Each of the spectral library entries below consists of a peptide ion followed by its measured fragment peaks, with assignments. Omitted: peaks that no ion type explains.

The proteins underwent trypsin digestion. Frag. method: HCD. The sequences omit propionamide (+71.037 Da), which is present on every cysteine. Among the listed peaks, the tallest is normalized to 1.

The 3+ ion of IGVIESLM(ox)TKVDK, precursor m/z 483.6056
(102.055, 0.114)[Imm-E] (129.102, 1.000)[y1-18] (130.087, 0.277)[y1-17]
(143.118, 0.251)[a2] (147.113, 0.541)[y1] (157.097, 0.189)[int(GV)]
(171.113, 0.648)[b2] (173.129, 0.157)[int(SL-28)] (185.164, 0.545)[int(VI-28)]
(201.124, 0.128)[int(SL)] (213.159, 0.146)[int(VI)] (215.139, 0.547)[int(IE-28)]
(243.134, 0.517)[int(IE)] (262.140, 0.364)[y2] (270.181, 0.585)[b3]
(312.156, 0.125)[int(IES-18)] (330.163, 0.161)[int(IES)] (361.206, 0.162)[y3]
(399.225, 0.073)[int(GVIE)] (469.255, 0.163)[y8^2] (489.303, 0.119)[y4]
(524.772, 0.148)[y9-18^2] (533.779, 0.145)[y9^2] (590.344, 0.432)[y5]
(668.364, 0.174)[y12^2] (737.385, 0.362)[y6] (786.468, 0.123)[y7-64]
(850.469, 0.159)[y7] (873.500, 0.310)[y8-64] (937.504, 0.592)[y8]
(1002.548, 0.216)[y9-64] (1048.529, 0.090)[y9-18] (1066.539, 0.474)[y9]
(1115.629, 0.074)[y10-64]
Chance of being right: 0.99

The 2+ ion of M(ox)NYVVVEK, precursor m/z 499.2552
(72.081, 0.856)[Imm-V] (84.045, 0.290)[Imm-E-18] (84.081, 0.744)[Imm-K-17]
(102.055, 0.275)[Imm-E] (129.102, 1.000)[y1-18] (130.086, 0.408)[y1-17]
(136.076, 0.424)[Imm-Y] (147.113, 0.636)[y1] (198.088, 0.130)[b2-64]
(245.058, 0.103)[b2-17] (258.144, 0.365)[y2-18] (262.085, 0.263)[b2]
(276.155, 0.359)[y2] (375.224, 0.342)[y3] (425.149, 0.205)[b3]
(474.292, 0.361)[y4] (490.739, 0.088)[prec-17^2] (573.361, 0.294)[y5]
Chance of being right: 0.99

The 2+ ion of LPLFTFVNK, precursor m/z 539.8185
(84.081, 0.203)[Imm-K-17] (86.097, 1.000)[Imm-L/I] (87.055, 0.045)[Imm-N]
(120.081, 0.299)[Imm-F] (129.102, 0.364)[y1-18] (130.086, 0.100)[y1-17]
(147.112, 0.147)[y1] (183.149, 0.465)[a2] (211.144, 0.353)[b2]
(244.131, 0.044)[y2-17] (249.123, 0.056)[int(FT)] (261.156, 0.177)[y2]
(324.230, 0.026)[b3] (358.213, 0.046)[int(PLF)] (360.223, 0.058)[y3]
(459.258, 0.042)[int(PLFT)] (483.274, 0.058)[y8^2] (507.290, 0.056)[y4]
(606.328, 0.029)[int(PLFTF)] (608.341, 0.117)[y5] (755.408, 0.208)[y6]
(868.491, 0.091)[y7] (965.546, 0.032)[y8]
Chance of being right: 0.99